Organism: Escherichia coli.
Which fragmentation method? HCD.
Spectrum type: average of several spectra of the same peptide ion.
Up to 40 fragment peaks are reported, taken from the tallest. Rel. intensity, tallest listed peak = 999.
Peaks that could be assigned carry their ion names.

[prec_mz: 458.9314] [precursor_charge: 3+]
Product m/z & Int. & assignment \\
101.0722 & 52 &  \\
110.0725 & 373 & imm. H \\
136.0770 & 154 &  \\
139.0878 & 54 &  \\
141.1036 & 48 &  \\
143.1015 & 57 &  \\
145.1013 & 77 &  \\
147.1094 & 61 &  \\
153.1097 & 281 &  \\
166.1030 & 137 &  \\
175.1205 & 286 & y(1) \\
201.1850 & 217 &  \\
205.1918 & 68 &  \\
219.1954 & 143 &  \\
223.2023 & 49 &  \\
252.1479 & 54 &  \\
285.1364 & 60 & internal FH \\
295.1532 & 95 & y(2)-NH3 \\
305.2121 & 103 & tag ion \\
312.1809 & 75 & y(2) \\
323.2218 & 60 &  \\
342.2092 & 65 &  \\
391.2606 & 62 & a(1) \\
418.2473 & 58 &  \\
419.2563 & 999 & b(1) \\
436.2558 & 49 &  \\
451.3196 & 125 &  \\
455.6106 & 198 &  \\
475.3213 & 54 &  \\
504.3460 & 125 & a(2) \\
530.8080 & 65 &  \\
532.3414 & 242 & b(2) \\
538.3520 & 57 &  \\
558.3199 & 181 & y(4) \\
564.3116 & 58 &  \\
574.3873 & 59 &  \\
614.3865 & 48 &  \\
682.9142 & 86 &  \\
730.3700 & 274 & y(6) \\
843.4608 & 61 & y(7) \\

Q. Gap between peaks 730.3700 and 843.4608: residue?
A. Between the peaks lies a gap of 113.0908, matching leucine or isoleucine (L/I), for which the residue mass is 113.0841.

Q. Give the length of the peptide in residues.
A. A total of 9 residues.

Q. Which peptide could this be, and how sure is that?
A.
* (+304.21)-NILGDVFHR (99%)

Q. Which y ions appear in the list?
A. y1, y2, y4, y6 and y7.

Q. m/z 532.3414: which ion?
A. m/z 532.3414 is identified as b(2), representing the first 2 residues (NI), charge 1+.